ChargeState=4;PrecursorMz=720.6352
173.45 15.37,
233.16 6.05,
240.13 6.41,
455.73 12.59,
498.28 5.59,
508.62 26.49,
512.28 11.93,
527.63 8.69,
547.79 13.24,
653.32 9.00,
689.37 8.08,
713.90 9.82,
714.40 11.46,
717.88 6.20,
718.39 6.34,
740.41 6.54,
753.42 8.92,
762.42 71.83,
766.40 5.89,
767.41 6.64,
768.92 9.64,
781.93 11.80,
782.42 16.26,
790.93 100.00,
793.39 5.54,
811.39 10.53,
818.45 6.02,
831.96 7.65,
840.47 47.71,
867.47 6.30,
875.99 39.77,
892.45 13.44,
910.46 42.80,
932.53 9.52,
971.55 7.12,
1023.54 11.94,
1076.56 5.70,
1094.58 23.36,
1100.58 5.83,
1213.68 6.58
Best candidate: EKPQQAEVIAVGPGGVIEGK(cm)EVTMQVK, 0.30
Precursor neutral mass: 2878.512 Da
Peak annotations: b8 (910.46), b10 (1094.58), b8-H2O (892.45), b10²⁺ (547.79), b8²⁺ (455.73), b9 (1023.54), b9²⁺ (512.28), b7 (811.39), internal PQQAEV (653.32), b2-H2O (240.13), b7-H2O (793.39)

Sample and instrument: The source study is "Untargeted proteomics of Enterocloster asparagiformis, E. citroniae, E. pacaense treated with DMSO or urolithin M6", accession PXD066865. Sample details: material: cell lysate; treatment: vehicle (DMSO); time: 4 h. For digestion, trypsin was used. Which instrument? Orbitrap Fusion.